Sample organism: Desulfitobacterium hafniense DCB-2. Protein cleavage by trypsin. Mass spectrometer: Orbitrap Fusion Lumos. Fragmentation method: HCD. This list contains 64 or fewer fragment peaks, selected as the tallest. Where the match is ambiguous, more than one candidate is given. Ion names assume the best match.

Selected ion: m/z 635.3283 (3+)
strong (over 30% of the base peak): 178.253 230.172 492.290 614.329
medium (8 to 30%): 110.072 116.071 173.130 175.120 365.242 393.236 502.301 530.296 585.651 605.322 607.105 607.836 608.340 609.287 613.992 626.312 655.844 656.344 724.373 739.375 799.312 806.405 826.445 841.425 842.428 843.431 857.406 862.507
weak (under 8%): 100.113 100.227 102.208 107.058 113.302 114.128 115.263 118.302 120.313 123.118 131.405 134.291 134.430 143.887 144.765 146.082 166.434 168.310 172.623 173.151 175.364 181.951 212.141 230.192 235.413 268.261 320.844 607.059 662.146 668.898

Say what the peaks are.
imm. H 110.072
y1 175.120
whole tag 230.172
a1 365.242
b1 393.236
y6++ 492.290
a2 502.301
b2 530.296
y8-H2O++ 605.322
y5-NH3 609.287
prec-CH4SO+++ 613.992
y8++ 614.329
y5 626.312
b5-CH4SO 857.406

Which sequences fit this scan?
[+229.1629]-YHM[+15.9949]EDK[+229.1629]PPC[+57.0215]PR
ID confidence: confident
Other candidates: none